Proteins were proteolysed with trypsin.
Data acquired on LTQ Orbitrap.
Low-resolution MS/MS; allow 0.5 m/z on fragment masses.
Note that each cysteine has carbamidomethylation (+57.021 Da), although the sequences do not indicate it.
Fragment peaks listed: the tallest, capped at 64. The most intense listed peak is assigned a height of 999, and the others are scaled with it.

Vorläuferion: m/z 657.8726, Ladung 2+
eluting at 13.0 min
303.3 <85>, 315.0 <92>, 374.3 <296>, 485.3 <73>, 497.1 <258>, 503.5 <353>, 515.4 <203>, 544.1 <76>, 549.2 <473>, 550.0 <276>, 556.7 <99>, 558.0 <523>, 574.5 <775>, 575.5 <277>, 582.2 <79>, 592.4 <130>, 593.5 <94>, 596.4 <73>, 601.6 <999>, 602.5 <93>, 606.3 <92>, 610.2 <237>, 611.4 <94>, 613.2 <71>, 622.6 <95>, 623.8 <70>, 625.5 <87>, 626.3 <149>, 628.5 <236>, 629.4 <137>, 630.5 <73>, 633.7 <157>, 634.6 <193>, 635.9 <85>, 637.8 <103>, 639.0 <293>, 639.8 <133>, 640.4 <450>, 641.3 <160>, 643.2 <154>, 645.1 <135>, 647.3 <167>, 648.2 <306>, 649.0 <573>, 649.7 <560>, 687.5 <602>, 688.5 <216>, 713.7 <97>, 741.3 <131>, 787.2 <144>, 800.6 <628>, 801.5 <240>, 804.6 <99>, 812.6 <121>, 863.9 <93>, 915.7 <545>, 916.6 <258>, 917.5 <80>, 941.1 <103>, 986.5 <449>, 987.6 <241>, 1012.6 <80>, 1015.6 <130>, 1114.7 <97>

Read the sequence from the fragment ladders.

Charge 2+ and m/z 657.8726 put the neutral mass of the precursor at 1313.731 Da.

Beginning at water plus a proton (19.018), read the y ions from the C-terminus:
y2 303.3: +284.3 = maybe F + H, or H + M(+15.99), or K/Q + R; order not shown
y3 374.3: +71.0 = A
y4 503.5: +129.2 = E
y5 574.5: +71.0 = A
y6 687.5: +113.0 = L/I
y7 800.6: +113.1 = L/I
y8 915.7: +115.1 = D
y9 986.5: +70.8 = A
y10 1114.7: +128.2 = K/Q
Gap between the last y ion and the whole peptide (MH+): 200.0 = maybe A + E, or L/I + S, or T + V; order not shown

In the b series, reading runs from the N-terminus and begins at a proton (1.007):
b 515.4: +514.4 = a gap, not read here
b 628.5: +113.1 = L/I
b 812.6: +184.1 = maybe A + L/I, or P + S; order not shown
b 1012.6: +200.0 = maybe A + E, or L/I + S, or T + V; order not shown
Spacing between the final b ion and MH+ minus water: 284.1 = maybe F + H, or H + M(+15.99), or K/Q + R; order not shown

Partial sequence: [200.0](K/Q)ADLLAEA[284.3]. I and L are not distinguished.

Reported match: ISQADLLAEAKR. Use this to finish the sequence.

The gap of 200.0 is IS, calculated 200.116.
The gap of 284.3 is KR, calculated 284.196.
The peptide's calculated mass is 1313.730 Da.

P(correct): 99%
Peaks accounted for:
303.3,y(2)
374.3,y(3)
503.5,y(4)
574.5,y(5)
687.5,y(6)
800.6,y(7)
915.7,y(8)
986.5,y(9)
1114.7,y(10)
558.0,y(10)(2+)
601.6,y(11)(2+)
515.4,b(5)
628.5,b(6)
812.6,b(8)
1012.6,b(10)
649.0,prec-18(2+)
575.5,y(5) isotope
688.5,y(6) isotope
801.5,y(7) isotope
916.6,y(8) isotope
987.6,y(9) isotope